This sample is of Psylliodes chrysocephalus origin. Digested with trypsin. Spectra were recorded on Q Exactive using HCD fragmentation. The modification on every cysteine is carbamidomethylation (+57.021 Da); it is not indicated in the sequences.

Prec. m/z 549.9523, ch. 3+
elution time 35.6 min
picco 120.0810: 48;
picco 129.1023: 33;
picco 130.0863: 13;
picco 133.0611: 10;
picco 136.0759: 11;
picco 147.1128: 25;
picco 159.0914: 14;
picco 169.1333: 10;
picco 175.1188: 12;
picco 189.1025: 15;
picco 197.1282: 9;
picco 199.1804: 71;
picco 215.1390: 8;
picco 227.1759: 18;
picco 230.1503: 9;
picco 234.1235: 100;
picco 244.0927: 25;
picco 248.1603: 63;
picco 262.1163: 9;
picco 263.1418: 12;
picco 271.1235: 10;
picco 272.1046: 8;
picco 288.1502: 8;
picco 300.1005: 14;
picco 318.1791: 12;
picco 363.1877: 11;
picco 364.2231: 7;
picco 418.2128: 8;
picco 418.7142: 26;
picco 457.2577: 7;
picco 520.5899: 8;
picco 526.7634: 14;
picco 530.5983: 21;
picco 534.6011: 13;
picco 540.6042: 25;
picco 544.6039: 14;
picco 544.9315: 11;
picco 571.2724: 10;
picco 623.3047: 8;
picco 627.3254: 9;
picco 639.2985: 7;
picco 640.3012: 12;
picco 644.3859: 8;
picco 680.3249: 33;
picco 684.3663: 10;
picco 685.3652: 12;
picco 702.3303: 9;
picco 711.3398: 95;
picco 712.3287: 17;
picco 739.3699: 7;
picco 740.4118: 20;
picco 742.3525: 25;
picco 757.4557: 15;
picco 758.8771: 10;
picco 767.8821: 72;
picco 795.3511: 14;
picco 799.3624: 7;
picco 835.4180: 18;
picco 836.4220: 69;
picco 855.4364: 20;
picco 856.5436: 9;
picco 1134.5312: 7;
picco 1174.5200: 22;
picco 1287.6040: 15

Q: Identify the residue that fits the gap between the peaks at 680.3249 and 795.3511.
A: The spacing comes out at 115.0262. That corresponds to aspartate (D), residue mass 115.0269.

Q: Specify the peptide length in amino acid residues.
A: Residues: 14.

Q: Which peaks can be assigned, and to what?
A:
147.11,y1 +K
248.16,y2 +T
363.19,y3 +D
623.30,y5 +PY
680.32,y6 +G
795.35,y7 +D
1134.53,y10 +PEI
711.34,y12^2 +MR
767.88,y13^2 +L
227.18,b2 +IL
740.41,b6
129.10,y1-18
130.09,y1-17
230.15,y2-18
702.33,y12-18^2
758.88,y13-18^2
199.18,a2
136.08,imm Y

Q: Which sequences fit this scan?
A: ILMRPEIDGPYDTK [high]

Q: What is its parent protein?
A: Obscurin (PSYICH_LOCUS8494, A0A9P0GFX6), residues 2237 to 2250.